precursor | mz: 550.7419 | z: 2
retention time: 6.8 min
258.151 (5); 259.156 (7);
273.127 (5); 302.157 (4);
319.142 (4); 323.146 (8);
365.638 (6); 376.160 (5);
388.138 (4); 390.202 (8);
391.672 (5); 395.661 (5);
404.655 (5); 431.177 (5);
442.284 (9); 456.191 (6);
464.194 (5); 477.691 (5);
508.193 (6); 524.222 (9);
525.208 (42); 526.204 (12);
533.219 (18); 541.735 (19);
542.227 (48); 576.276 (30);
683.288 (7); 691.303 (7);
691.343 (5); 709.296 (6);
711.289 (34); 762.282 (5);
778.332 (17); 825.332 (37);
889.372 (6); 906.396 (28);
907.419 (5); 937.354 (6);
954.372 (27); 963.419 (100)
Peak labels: 963.419 y8; 542.227 precursor-NH3^2; 525.208 b5; 825.332 b7; 711.289 b6; 576.276 y4; 906.396 y7; 954.372 b8; 541.735 precursor-H2O^2; 778.332 y6; 390.202 y3; 323.146 b3; 683.288 a6; 691.303 y5; 937.354 b8-NH3; 889.372 y7-NH3; 404.655 b7-NH3^2; 477.691 b8^2
Suggested sequence: HGQSDWNEK 99%
Monoisotopic mass: 1099.4683 Da | Mass error: +0.9 ppm | Backbone bonds with an ion: 8 of 8 | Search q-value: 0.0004 | Species: Pichia kluyveri | Observed mass: 1099.469 Da | Order taken from the database: none

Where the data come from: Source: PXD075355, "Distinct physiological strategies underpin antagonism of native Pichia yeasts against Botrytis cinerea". Organisms in this study: Pichia kudriavzevii and Pichia kluyveri. Conditions of this sample: material: cells from culture; treatment: mono-culture. Peptides were produced with trypsin as the protease. Instrument: timsTOF Pro.